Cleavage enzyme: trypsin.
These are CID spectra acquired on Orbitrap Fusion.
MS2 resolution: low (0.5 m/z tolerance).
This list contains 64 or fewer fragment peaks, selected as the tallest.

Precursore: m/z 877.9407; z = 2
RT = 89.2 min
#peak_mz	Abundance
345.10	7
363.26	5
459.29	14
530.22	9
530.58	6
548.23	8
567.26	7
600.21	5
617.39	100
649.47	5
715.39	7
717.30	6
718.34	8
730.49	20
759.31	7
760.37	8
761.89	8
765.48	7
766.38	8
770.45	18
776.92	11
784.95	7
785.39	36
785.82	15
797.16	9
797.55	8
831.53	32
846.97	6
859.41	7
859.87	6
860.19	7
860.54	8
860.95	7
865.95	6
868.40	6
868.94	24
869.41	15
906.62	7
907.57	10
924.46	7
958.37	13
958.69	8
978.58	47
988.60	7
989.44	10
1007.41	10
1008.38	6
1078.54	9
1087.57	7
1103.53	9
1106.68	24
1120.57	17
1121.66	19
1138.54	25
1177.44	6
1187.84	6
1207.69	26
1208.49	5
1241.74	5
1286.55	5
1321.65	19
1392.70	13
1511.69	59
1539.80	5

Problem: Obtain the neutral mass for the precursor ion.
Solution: Neutral mass: 1753.867 Da; formula: (m/z − 1.00728) × 2.

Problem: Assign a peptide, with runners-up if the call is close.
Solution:
  NTFANTQFTISANGLR - almost certain, 99%

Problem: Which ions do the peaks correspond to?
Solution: 459.29 y4, 617.39 y6, 730.49 y7, 831.53 y8, 978.58 y9, 1106.68 y10, 1207.69 y11, 1321.65 y12, 1539.80 y14, 770.45 y14²⁺, 363.26 b3, 548.23 b5, 649.47 b6, 924.46 b8, 1138.54 b10, 345.10 b3-H2O, 530.22 b5-H2O, 759.31 b7-H2O, 760.37 b7-NH3, 1007.41 b9-H2O, 1120.57 b10-H2O, 1392.70 y13 or b13-H2O, 868.94 prec-H2O²⁺

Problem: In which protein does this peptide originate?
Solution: Uncharacterized protein (AB1Y20_011608, A0AB34IHX1), residues 275 to 290.